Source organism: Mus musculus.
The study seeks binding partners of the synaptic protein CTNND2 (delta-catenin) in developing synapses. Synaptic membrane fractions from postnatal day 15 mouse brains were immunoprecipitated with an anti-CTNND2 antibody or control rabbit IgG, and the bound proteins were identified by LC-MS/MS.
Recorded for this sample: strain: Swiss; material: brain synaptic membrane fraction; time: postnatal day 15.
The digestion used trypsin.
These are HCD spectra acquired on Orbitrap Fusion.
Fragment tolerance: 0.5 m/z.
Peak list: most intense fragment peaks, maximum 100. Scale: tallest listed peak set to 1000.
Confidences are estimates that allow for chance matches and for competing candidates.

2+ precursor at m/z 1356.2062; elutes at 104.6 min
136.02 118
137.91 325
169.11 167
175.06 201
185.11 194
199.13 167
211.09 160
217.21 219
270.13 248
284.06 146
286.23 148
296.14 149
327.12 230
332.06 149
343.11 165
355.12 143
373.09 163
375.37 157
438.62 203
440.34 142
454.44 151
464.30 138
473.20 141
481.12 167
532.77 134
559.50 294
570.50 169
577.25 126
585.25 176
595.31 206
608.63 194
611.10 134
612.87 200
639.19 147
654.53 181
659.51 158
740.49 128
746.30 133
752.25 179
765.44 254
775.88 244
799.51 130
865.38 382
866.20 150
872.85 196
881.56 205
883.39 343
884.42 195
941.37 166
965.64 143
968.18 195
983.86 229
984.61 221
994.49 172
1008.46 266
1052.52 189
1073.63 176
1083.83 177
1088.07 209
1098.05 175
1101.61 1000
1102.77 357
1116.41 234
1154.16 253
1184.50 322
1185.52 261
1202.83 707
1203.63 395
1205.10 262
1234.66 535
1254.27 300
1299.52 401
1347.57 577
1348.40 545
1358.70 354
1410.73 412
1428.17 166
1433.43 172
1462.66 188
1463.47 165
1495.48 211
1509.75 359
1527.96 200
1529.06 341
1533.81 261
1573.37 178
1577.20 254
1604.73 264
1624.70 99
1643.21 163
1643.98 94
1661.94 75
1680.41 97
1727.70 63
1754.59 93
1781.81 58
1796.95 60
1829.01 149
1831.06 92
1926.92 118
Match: NSSVASEAHGEDLIVTPFAQVLASLR [0.90]
Mods: none
Monoisotopic mass: 2710.3926 Da
Bond coverage: 11 of 25
Protein match: 3',5'-cyclic-AMP phosphodiesterase 4A (Pde4a, O89084)
Organism: Mus musculus
Peak labels: {"y1": 175.06, "y3": 375.37, "y5": 559.50, "y10": 1101.61, "y11": 1202.83, "y14": 1527.96, "y15": 1643.21, "y17": 1829.01, "y18²⁺": 983.86, "y25²⁺": 1299.52, "b8": 746.30, "b9": 883.39, "b12": 1184.50, "b14": 1410.73, "b15": 1509.75, "y2-H2O": 270.13, "b2-NH3": 185.11, "b9-H2O": 865.38, "b11-NH3": 1052.52, "precursor-H2O²⁺": 1347.57, "b9-H2O M+1": 866.20, "b9 M+1": 884.42, "y10 M+1": 1102.77, "b12 M+1": 1185.52, "y11 M+1": 1203.63}